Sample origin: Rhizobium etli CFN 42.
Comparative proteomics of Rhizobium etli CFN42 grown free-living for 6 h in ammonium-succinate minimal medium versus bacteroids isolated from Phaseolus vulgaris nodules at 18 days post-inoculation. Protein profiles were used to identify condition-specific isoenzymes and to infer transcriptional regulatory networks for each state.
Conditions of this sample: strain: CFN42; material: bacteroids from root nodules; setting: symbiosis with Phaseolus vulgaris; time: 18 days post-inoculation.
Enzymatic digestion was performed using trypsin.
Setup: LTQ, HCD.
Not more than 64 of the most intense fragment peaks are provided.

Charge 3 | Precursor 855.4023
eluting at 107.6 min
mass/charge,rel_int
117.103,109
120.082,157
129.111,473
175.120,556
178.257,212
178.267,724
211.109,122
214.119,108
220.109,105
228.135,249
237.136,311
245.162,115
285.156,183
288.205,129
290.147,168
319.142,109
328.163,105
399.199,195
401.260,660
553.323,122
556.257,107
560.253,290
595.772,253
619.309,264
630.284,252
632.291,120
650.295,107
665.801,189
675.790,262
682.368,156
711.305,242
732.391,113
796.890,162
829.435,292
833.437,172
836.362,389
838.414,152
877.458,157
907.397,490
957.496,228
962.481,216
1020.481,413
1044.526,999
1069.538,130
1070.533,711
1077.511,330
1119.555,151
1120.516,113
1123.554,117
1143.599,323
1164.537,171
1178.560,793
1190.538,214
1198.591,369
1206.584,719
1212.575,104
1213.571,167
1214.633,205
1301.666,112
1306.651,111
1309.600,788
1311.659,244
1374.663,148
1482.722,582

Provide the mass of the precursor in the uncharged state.
The neutral mass is 2563.185 Da, from (m/z − 1.00728) × 3.

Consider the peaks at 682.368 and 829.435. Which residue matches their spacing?
A residue mass of 147.068, that of phenylalanine (F), matches the observed gap of 147.067.

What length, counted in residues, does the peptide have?
22 residues.

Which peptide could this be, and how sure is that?
VHNSGHWTEAAC(+57.02)AVSQFEQHIR
How sure: confident, 99%
Next best: nothing close

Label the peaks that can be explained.
1044.526  y8
175.120  y1
1143.599  y9
237.136  b2
829.435  y6
560.253  b10++
675.790  b12++
595.772  b11++
711.305  b13++
957.496  y7
1190.538  b11
1214.633  y10
1164.537  y20++
120.082  immonium F
682.368  y5
1374.663  y11
288.205  y2
553.323  y4
632.291  b6

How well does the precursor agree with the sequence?
Calculation gives m/z 855.3998, hence an error of +3.0 ppm.

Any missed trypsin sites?
No site was missed.